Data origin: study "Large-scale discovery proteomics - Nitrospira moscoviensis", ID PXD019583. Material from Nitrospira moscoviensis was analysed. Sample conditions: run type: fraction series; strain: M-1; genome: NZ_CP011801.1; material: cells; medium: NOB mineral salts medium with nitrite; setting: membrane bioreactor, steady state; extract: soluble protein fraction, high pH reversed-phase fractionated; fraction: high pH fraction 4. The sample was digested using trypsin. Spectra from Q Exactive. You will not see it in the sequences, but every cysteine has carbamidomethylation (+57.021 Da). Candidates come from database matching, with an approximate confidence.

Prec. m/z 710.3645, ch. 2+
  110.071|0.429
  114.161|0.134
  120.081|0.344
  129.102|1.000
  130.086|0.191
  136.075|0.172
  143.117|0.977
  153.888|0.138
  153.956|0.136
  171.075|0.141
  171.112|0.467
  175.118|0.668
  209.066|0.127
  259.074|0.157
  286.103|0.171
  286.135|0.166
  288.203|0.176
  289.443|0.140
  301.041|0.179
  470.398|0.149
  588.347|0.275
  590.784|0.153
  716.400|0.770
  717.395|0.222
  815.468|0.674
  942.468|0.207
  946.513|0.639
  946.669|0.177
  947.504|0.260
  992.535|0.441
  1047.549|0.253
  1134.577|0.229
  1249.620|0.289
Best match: AVDSTMVQSNIVR (prob. 0.99)
Modifications: none
Elemental formula: C58H102N18O21S
Precursor mass error: -3.0 ppm
Share of listed intensity explained: 51%
Bonds covered: 8 of 12
From protein: RND-type permease AcrB (acrB, A0A0K2GDJ6)
Residues: 259-271
Measured neutral mass: 1418.714 Da
Order not shown by the fragments: A1-V2, S9-V12
Explained peaks: 143.117 -> a2; 171.112 -> b2; 175.118 -> y1; 286.135 -> b3; 588.347 -> y5; 716.400 -> y6; 815.468 -> y7; 946.513 -> y8; 1047.549 -> y9; 1134.577 -> y10; 1249.620 -> y11